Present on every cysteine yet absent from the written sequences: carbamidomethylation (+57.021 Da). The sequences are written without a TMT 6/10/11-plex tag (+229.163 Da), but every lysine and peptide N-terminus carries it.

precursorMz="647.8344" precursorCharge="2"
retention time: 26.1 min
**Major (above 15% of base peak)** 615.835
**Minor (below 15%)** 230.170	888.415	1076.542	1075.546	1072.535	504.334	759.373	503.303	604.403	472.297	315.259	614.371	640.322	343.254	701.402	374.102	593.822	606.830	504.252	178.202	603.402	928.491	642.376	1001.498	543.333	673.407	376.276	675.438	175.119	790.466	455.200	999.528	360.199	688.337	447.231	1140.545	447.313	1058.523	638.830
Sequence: IEAASM[Oxidation]SGAGR - 0.90
Elemental formula: C49[13C]4H92N15[15N]O19S
Theoretical neutral mass: 1293.6550 Da
Intensity explained: 64%
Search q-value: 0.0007
From protein: Prolow-density lipoprotein receptor-related protein 1 (Lrp1, Q91ZX7)
Taxon: Mus musculus
Neutral mass: 1293.654 Da
Assignments:
- 175.119: y1
- 360.199: y4
- 447.231: y5
- 343.254: b1
- 472.297: b2
- 543.333: b3
- 614.371: b4
- 701.402: b5
- 688.337: y8-CH4SO
- 759.373: y9-CH4SO
- 888.415: y10-CH4SO
- 928.491: b8-CH4SO
- 999.528: b9-CH4SO
- 315.259: a1
- 673.407: a5
- 615.835: parent-CH4SO(2+)
- 638.830: parent-H2O(2+)
- 230.170: tag ion

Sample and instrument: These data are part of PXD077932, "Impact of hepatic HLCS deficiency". This one is from Mus musculus. Experimental condition: run type: fraction series; material: liver; genotype: Hlcs floxed; time: 24 h fasted; tmt mix: eGFP-injected control and iCre-injected Hlcs liver knockout; fraction: 20. The sample was digested using trypsin. The instrument was Orbitrap Fusion Lumos, and the fragmentation method was HCD.